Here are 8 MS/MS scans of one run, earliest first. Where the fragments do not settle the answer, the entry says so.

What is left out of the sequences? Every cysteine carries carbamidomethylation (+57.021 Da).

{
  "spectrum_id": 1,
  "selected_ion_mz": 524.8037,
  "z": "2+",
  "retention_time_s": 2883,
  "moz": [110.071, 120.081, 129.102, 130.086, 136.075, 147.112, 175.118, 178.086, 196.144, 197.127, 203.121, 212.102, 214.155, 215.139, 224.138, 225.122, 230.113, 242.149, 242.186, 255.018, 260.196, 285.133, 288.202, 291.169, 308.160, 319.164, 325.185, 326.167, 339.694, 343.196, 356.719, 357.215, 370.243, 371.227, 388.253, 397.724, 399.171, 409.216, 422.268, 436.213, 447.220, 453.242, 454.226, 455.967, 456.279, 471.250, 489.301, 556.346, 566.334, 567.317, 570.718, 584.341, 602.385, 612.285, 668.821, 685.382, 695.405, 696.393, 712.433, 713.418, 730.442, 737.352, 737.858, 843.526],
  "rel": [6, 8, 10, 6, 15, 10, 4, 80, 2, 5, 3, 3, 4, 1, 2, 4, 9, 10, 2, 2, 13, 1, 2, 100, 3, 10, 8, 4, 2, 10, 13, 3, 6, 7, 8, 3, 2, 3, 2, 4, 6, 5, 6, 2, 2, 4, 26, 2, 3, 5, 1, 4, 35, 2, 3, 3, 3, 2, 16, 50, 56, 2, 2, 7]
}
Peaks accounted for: y1 +K at 147.11, y2 +L at 260.20, y3 +Q at 388.25, y4 +T at 489.30, y5 +L at 602.39, y6 +Q at 730.44, y7 +I at 843.53, y7^2 at 422.27, b2 +[Acetyl]-YI at 319.16, b3 +Q at 447.22, y1-H2O at 129.10, y1-NH3 at 130.09, y2-H2O at 242.19, y3-H2O at 370.24, y3-NH3 at 371.23, y6-H2O at 712.43, y6-NH3 at 713.42, y6-H2O^2 at 356.72, y6-NH3^2 at 357.22, a1 at 178.09, a2 at 291.17, internal-LT-H2O at 197.13, internal-TQ-H2O at 212.10, internal-IQ-CO at 214.16, internal-LT at 215.14, internal-TQ at 230.11, internal-IQ at 242.15, internal-QLT-H2O at 325.19, internal-QLT at 343.20, internal-IQLT at 456.28, Imm-Y at 136.08
Call: [Acetyl]-YIQLTQLK (99%)

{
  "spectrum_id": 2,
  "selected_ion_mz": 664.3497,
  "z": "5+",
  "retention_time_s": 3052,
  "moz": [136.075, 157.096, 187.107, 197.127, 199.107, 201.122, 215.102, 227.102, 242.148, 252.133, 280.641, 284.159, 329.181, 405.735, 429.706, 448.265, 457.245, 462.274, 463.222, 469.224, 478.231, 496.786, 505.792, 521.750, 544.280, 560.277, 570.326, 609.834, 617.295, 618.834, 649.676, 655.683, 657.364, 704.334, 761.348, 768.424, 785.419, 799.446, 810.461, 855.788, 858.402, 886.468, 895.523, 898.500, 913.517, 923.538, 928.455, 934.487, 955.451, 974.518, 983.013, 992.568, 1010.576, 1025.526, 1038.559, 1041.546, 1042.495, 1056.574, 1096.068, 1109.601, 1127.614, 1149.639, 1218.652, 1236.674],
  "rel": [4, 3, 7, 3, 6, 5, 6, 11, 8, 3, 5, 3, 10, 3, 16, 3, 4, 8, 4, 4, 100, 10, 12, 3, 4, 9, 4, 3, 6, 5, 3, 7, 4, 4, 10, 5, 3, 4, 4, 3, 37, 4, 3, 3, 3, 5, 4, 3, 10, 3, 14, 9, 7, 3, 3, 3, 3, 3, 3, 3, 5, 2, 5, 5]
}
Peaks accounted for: y5 at 463.22, y6 +P at 560.28, y6^2 at 280.64, y7 +G at 617.30, y8 +S at 704.33, y9 +G at 761.35, y10 +P at 858.40, y10^2 at 429.71, y11 +P at 955.45, y11^2 at 478.23, y12 +S at 1042.50, y12^2 at 521.75, y20^2 at 934.49, y21^2 +P at 983.01, y21^3 at 655.68, y23^2 +PE at 1096.07, b3 +GAL at 242.15, b4 +S at 329.18, b8 at 785.42, b9 +L at 898.50, b11 +SA at 1056.57, b12 +A at 1127.61, y11-H2O^2 at 469.22, y21-NH3^2 at 974.52, b11-CH4SO at 992.57, b11-H2O at 1038.56, b12-H2O at 1109.60, internal-PV at 197.13, internal-PE-CO at 199.11, internal-LS at 201.12, internal-PE at 227.10, internal-PPG at 252.13, internal-SPV at 284.16, internal-PPPR at 448.27, internal-PVLM[Oxidation] at 457.25, internal-PVLM[Oxidation]L at 570.33, internal-PVLM[Oxidation]LS at 657.36
Call: GALSPVLM[Oxidation]LSAAPEPPPRPPPALSPPGSGPGSGSR (90%)

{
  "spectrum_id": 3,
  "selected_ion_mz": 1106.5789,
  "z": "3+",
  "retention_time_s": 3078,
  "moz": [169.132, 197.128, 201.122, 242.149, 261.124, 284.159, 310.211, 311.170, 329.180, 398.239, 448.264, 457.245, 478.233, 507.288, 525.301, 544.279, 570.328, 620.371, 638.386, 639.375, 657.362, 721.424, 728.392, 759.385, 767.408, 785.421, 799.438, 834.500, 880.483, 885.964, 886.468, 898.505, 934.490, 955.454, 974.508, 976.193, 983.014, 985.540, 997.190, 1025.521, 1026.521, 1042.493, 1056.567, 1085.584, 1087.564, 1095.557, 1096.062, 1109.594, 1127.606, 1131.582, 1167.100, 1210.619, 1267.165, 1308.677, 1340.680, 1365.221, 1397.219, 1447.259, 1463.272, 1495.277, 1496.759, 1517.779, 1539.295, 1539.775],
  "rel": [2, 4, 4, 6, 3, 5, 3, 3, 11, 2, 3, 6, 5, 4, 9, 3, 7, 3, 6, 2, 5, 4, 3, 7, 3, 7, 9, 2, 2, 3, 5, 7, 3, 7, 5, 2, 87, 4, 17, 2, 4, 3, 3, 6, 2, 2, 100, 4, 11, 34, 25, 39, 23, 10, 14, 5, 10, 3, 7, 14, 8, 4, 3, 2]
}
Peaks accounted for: y11 at 955.45, y11^2 at 478.23, y12 +S at 1042.49, y17 at 1517.78, y17^2 at 759.39, y19^2 +PR at 885.96, y20^2 +P at 934.49, y21^2 +P at 983.01, y23^2 +PE at 1096.06, y24^2 +A at 1131.58, y25^2 +A at 1167.10, y26^2 +S at 1210.62, y27^2 +L at 1267.17, y28^2 +M[Oxidation] at 1340.68, y29^2 +L at 1397.22, y31^2 +PV at 1495.28, b3 +GAL at 242.15, b4 +S at 329.18, b6 +PV at 525.30, b7 +L at 638.39, b8 +M[Oxidation] at 785.42, b9 +L at 898.51, b10 +S at 985.54, b11 +A at 1056.57, b12 +A at 1127.61, y21-NH3^2 at 974.51, y23-NH3^2 at 1087.56, y28-CH4SO^2 at 1308.68, y29-CH4SO^2 at 1365.22, y31-CH4SO^2 at 1463.27, b4-H2O at 311.17, b6-H2O at 507.29, b7-H2O at 620.37, b8-CH4SO at 721.42, b8-H2O at 767.41, b9-H2O at 880.48, b12-H2O at 1109.59, internal-PV-CO at 169.13, internal-PV at 197.13, internal-LS at 201.12, internal-LM[Oxidation] at 261.12, internal-SPV at 284.16, internal-PVL at 310.21, internal-PPPR at 448.26, internal-PVLM[Oxidation] at 457.25, internal-PVLM[Oxidation]L at 570.33, internal-PVLM[Oxidation]LS at 657.36, y19^2 iso1 at 886.47
Call: GALSPVLM[Oxidation]LSAAPEPPPRPPPALSPPGSGPGSGSR (90%)

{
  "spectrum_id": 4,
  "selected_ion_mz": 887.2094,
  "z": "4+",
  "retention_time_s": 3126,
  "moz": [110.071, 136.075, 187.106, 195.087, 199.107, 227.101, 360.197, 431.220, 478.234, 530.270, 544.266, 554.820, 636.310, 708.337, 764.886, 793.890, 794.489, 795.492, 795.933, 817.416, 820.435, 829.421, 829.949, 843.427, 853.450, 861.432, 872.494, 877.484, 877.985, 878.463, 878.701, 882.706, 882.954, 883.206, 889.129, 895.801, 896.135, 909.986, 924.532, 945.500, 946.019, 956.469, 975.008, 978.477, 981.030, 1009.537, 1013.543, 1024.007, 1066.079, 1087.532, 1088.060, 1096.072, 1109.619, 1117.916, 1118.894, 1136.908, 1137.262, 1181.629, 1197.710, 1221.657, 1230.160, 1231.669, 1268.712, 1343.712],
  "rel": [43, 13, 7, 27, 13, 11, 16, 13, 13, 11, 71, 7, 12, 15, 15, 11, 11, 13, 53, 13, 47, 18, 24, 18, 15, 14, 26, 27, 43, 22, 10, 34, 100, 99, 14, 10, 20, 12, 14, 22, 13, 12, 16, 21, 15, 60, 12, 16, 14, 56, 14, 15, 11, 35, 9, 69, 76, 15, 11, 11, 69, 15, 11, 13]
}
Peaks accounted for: y3 +GQR at 360.20, y15^2 at 795.93, y16^2 +D at 853.45, y17^2 +L at 909.99, y18^2 +A at 945.50, y19^2 +A at 981.03, y20^2 +G at 1009.54, y21^2 +L at 1066.08, y24^2 +SGS at 1181.63, y25^2 +P at 1230.16, y25^3 at 820.44, y27^3 +PE at 895.80, y34^3 at 1117.92, y35^3 +G at 1136.91, b2 +HG at 195.09, b9 at 861.43, b9^2 at 431.22, b11 +PE at 1087.53, b11^2 at 544.27, b13^2 +PS at 636.31, b15^2 +GS at 708.34, b16^2 +L at 764.89, b21^2 at 978.48, y7-H2O at 817.42, y25-NH3^2 at 1221.66, b9-H2O at 843.43, precursor-H2O^4 at 882.71, precursor-NH3^4 at 882.95, internal-PT at 199.11, internal-PE at 227.10, Imm-H at 110.07, precursor-NH3^4 iso1 at 883.21, y27^3 iso1 at 896.14
Call: HGSARPGPTPEPSGSLGAALDSSLRAAVAFKAEGQR (90%)

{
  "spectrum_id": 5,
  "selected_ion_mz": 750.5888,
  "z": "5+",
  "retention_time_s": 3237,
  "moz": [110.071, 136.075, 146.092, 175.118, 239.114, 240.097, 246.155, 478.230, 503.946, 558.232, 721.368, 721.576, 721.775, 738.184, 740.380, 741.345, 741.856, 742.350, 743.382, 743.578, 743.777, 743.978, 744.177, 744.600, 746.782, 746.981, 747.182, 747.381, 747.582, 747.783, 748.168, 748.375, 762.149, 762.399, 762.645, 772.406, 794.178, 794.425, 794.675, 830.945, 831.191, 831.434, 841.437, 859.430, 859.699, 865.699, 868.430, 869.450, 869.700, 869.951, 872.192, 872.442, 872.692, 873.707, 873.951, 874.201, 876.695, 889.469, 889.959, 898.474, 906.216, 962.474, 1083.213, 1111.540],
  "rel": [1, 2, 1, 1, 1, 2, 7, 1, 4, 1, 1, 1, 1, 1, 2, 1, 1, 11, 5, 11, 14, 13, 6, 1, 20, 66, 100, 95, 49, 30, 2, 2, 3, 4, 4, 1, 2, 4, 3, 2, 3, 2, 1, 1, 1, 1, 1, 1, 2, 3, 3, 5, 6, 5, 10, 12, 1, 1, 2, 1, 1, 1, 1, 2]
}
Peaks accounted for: y1 +R at 175.12, y2 +A at 246.16, y12^3 at 503.95, y14^2 +GD at 841.44, y15-NH3^2 at 889.47, b2-H2O at 239.11, b2-NH3 at 240.10, b5-NH3 at 558.23, b20-NH3^2 at 1111.54, precursor-H2O^5 at 746.78, precursor-NH3^5 at 746.98, Imm-H at 110.07, Imm-Y at 136.08, precursor-NH3^5 iso1 at 747.18, precursor-NH3^5 iso2 at 747.38, precursor-NH3^5 iso3 at 747.58
Call: QQGNFKATYRAGIAFYHLGDYARALRYLQEAR isolated at M+1 (60%); anything else (40%)

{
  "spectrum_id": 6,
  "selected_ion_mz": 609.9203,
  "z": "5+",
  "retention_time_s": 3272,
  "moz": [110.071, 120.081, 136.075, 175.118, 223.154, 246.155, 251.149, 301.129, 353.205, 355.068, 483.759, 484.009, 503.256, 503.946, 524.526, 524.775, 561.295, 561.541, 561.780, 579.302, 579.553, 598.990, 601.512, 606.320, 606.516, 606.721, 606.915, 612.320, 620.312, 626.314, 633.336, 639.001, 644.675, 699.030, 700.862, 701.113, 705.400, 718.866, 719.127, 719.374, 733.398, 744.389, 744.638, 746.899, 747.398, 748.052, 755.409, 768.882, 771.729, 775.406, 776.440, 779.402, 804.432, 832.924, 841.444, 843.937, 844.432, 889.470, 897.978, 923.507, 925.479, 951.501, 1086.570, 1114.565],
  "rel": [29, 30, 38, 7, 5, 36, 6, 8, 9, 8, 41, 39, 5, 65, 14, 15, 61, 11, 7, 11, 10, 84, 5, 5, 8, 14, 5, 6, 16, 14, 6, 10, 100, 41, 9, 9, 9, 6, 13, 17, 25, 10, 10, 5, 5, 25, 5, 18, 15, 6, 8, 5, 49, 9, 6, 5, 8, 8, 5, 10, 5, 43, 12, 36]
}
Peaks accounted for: y1 +R at 175.12, y2 +A at 246.16, y4 +QE at 503.26, y6 +YL at 779.40, y12^2 at 755.41, y12^3 at 503.95, y14^2 +GD at 841.44, y14^3 at 561.30, y15^2 +L at 897.98, y15^3 at 598.99, y16^3 +H at 644.68, y17^3 +Y at 699.03, y18^3 +F at 748.05, y19^3 +A at 771.73, b6 at 620.31, b7 +I at 733.40, b8 +A at 804.43, b9 +F at 951.50, b10 +Y at 1114.57, b11^2 +H at 626.31, b14^2 +LGD at 768.88, y12-NH3^2 at 746.90, y14-NH3^2 at 832.92, y15-NH3^2 at 889.47, a7 at 705.40, a8 at 776.44, a9 at 923.51, a10 at 1086.57, precursor-H2O^5 at 606.32, precursor-NH3^5 at 606.52, internal-HL-CO at 223.15, internal-HL at 251.15, internal-YH at 301.13, Imm-H at 110.07, Imm-F at 120.08, Imm-Y at 136.08, precursor-NH3^5 iso1 at 606.72, y12-NH3^2 iso1 at 747.40
Call: ATYRAGIAFYHLGDYARALRYLQEAR (90%)

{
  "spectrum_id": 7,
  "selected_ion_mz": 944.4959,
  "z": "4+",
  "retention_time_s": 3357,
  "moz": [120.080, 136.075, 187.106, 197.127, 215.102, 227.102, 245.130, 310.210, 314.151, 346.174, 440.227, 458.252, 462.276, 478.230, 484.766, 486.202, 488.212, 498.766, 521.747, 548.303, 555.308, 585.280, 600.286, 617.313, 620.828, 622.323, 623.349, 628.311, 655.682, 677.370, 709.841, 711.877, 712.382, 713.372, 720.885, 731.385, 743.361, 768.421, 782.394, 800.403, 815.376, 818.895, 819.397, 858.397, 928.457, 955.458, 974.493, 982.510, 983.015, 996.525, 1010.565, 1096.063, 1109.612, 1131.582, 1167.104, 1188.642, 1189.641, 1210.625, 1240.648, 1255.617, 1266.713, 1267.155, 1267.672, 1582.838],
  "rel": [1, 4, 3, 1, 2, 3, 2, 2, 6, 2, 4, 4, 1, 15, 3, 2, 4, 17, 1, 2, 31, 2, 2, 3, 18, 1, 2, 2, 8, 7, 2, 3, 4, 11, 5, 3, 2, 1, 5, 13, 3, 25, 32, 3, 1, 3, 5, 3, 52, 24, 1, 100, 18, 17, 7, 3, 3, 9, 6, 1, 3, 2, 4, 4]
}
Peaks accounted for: y10 at 858.40, y11 +P at 955.46, y11^2 at 478.23, y12^2 +S at 521.75, y21^2 at 983.02, y21^3 at 655.68, y23^2 +PE at 1096.06, y24^2 +A at 1131.58, y25^2 +A at 1167.10, y26^2 +S at 1210.63, y27^2 +L at 1267.16, b9 at 982.51, b10^2 +L at 548.30, y21-NH3^2 at 974.49, b13-NH3^2 at 713.37, internal-PV at 197.13, internal-PE at 227.10, internal-PVL at 310.21
Call: [Acetyl]-MQRGALSPVLM[Oxidation]LSAAPEPPPRPPPALSPPGSGPGSGSR (85%); anything else (15%)

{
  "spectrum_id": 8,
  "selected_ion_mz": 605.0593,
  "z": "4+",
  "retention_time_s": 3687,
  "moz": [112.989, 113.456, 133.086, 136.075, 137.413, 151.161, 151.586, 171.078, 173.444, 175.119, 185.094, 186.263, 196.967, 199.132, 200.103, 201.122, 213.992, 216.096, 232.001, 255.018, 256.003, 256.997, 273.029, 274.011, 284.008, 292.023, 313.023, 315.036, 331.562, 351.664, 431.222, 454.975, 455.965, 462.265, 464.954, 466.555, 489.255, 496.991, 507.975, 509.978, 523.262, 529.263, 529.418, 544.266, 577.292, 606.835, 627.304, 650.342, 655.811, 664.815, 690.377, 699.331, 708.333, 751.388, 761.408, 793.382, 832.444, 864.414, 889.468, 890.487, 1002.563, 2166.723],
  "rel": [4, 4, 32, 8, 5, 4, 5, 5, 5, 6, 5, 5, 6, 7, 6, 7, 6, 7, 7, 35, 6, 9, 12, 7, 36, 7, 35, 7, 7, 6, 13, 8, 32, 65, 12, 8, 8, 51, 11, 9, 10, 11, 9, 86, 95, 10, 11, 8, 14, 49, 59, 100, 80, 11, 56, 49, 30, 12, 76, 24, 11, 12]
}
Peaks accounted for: y1 +R at 175.12, y4 +SSL at 462.27, y5 +D at 577.29, y6 +L at 690.38, y7 +A at 761.41, y8 +A at 832.44, y9 +G at 889.47, y10 +L at 1002.56, b9^2 at 431.22, b11^2 +PE at 544.27, b14^2 +PSG at 664.82, b15^2 +S at 708.33, b17^2 +LG at 793.38, b17^3 at 529.26, b19^2 +AA at 864.41, b13-H2O^2 at 627.30, b14-H2O^2 at 655.81, b15-H2O^2 at 699.33, internal-GAA at 200.10, internal-SL at 201.12, internal-GSA at 216.10
Call: HGSARPGPTPEPSGSLGAALDSSLR (90%)

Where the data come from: The sample was prepared from Homo sapiens. enzyme=trypsin. Acquired with HCD fragmentation.